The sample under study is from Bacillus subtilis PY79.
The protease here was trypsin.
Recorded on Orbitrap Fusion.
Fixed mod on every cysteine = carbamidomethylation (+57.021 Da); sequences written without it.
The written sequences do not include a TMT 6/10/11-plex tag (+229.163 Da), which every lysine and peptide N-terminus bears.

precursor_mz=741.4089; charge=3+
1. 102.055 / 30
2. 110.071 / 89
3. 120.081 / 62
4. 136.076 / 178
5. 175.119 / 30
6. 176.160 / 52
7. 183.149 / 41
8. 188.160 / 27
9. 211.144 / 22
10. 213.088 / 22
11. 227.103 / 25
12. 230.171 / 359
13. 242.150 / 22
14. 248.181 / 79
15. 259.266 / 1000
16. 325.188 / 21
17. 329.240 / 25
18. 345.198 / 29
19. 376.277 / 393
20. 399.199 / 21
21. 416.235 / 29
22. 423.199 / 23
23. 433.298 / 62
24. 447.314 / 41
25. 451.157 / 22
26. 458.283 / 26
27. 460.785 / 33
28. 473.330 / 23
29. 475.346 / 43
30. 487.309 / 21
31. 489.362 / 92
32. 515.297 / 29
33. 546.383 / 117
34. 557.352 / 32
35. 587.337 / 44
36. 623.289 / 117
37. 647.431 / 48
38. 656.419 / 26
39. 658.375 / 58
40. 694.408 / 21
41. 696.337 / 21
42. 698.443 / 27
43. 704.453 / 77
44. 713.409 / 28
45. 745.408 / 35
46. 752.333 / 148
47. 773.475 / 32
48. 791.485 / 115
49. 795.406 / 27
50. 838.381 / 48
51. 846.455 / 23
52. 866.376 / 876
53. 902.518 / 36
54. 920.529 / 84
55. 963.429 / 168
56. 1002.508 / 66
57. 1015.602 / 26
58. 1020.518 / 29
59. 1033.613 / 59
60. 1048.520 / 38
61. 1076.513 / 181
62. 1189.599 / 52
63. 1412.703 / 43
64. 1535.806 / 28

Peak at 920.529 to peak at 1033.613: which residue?
Subtraction gives 113.084, which matches the residue mass of leucine or isoleucine (L/I) (113.084).

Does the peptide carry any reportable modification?
No reportable modification.

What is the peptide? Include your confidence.
DYDENPLIIESGTGIK
Confidence in the match: 0.90

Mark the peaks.
376.277	y1
489.362	y2
546.383	y3
647.431	y4
704.453	y5
791.485	y6
920.529	y7
1033.613	y8
345.198	b1
623.289	b3
752.333	b4
866.376	b5
963.429	b6
1076.513	b7
1189.599	b8
773.475	y6-H2O
902.518	y7-H2O
1015.602	y8-H2O
838.381	a5
1048.520	a7
183.149	internal PL-CO
211.144	internal PL
325.188	internal NPL
102.055	imm. E
136.076	imm. Y
230.171	tag ion

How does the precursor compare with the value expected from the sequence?
The theoretical m/z is 741.4034, which gives an error of +7.4 ppm.